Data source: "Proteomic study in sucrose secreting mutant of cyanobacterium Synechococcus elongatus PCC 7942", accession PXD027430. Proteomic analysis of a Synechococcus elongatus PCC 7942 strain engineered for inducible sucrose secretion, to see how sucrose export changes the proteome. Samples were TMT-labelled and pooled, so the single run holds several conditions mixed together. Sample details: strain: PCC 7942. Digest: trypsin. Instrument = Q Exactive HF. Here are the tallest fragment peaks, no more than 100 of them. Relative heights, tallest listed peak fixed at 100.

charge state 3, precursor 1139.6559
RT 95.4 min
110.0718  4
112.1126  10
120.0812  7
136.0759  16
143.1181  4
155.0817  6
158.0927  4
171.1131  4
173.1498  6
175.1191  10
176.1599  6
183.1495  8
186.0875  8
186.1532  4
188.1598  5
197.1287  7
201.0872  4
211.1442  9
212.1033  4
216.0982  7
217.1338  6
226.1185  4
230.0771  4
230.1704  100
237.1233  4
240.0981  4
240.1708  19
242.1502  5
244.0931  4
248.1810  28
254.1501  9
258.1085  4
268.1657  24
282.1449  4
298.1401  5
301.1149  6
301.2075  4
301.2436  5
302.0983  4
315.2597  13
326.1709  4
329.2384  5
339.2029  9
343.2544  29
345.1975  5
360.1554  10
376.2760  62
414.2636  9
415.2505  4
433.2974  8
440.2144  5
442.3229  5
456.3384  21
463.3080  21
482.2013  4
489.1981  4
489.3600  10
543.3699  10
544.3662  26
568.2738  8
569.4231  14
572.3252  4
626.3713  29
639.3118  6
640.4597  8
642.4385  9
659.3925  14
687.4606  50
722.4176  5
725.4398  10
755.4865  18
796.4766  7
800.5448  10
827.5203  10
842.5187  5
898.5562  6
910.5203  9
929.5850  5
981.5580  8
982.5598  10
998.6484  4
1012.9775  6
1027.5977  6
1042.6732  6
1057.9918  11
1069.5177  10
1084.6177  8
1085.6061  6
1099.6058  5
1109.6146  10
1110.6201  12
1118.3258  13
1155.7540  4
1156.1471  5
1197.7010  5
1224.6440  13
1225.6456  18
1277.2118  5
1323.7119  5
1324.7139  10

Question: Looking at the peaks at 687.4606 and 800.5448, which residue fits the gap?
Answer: They sit 113.0842 apart, and that matches leucine or isoleucine (L/I) (residue mass 113.0841).

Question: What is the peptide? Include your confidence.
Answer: [+229.1629]-ILLADSGTGNSEEM[+15.9949]LK[+229.1629]QLLEIPTLK[+229.1629]
Probability: 0.99

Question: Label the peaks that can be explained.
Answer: 216.0982: GTG internal | 230.1704: cleaved tag | 315.2597: a1 | 343.2544: b1 | 376.2760: y1 | 456.3384: b2 | 489.3600: y2 | 569.4231: b3 | 640.4597: b4 | 687.4606: y4 | 755.4865: b5 | 800.5448: y5 | 842.5187: b6 | 929.5850: y6 | 1042.6732: y7 | 1118.3258: prec-64^3+ | 1155.7540: y8

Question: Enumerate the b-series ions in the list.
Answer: b1, b2, b3, b4, b5 and b6.

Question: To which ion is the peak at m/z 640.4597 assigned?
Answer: The ion observed at m/z 640.4597 is b4. It represents the first 4 residues (ILLA), charge 1+.

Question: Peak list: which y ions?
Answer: y1, y2, y4, y5, y6, y7 and y8.